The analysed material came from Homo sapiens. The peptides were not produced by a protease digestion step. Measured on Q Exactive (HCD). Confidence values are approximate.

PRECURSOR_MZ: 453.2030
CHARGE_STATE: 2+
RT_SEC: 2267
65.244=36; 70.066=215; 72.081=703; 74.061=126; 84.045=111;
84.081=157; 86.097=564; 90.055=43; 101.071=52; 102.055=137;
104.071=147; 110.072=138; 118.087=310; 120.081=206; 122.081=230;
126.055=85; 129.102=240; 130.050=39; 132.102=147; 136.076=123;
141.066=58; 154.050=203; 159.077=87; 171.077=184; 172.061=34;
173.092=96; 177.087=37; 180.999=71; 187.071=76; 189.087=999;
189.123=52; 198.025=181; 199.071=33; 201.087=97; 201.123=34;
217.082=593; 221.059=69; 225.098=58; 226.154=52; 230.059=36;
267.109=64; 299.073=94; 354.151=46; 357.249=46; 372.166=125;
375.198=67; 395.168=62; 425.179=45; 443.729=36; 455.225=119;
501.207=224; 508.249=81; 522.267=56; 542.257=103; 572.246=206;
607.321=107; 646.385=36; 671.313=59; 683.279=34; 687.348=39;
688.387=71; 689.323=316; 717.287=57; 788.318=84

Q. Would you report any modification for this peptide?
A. Negative.

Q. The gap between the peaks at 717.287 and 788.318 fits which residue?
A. The two peaks differ by 71.031; this matches alanine (A), residue mass 71.037.

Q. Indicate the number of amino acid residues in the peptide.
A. It has 8 residues.

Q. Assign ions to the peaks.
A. a_2 = 189.087; imm(V) = 72.081; b_2 = 217.082; y_6 = 689.323; y_1 = 118.087; int. EFSH = 501.207; imm(F) = 120.081; imm(H) = 110.072; imm(E) = 102.055; int. FSH = 372.166; y_4 = 455.225; imm(E-H2O) = 84.045; y_5 = 542.257; int. EA = 201.087; int. EA-CO = 173.092; b_7 = 788.318; int. HE = 267.109; y_6-H2O = 671.313; int. SH = 225.098; b_6 = 717.287; y_2 = 189.123; int. SHEA = 425.179; b_2-H2O = 199.071

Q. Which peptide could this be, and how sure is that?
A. SEFSHEAV
Confidence in the match: 99%
Other possibilities: nothing close

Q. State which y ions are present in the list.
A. y1, y2, y4, y5 and y6.

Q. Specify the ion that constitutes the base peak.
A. The ion a_2 accounts for m/z 189.087: the first 2 residues (SE), charge 1+, minus CO.